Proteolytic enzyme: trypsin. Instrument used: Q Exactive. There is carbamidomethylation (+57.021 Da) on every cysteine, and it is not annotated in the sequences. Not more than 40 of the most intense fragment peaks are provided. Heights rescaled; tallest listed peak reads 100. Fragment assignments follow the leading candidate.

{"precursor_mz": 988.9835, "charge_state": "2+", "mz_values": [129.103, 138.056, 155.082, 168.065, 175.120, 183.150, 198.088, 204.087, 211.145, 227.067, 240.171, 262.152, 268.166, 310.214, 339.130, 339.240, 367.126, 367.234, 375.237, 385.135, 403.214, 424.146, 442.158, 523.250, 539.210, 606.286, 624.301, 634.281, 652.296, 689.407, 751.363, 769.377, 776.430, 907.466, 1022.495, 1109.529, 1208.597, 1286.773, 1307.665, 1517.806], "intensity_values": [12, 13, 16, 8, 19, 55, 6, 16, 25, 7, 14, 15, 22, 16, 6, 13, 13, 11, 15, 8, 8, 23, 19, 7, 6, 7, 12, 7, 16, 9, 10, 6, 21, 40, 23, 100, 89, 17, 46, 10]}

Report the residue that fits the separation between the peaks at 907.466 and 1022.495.
The interval measures 115.029 and matches aspartate (D), residue mass 115.027.

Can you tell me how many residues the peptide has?
19 residues long.

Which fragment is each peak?
175.120	y1
262.152	y2
375.237	y3
776.430	y7
907.466	y8
1022.495	y9
1109.529	y10
1208.597	y11
1307.665	y12
1517.806	y14
769.377	b8
227.067	b2-H2O
385.135	b4-H2O
442.158	b5-H2O
539.210	b6-H2O
652.296	b7-H2O
751.363	b8-H2O
155.082	GP internal
183.150	PI-CO internal
211.145	PI internal
268.166	GPI internal
310.214	PIV internal
367.234	GPIV internal

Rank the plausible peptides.
#1 EDGTGPIVVSDMSSNILSR (99%)

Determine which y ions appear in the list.
y1, y2, y3, y7, y8, y9, y10, y11, y12 and y14.

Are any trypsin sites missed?
The peptide contains none.

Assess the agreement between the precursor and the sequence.
Taking 988.9833 as the calculated m/z, the error equals +0.2 ppm.

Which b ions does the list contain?
b8.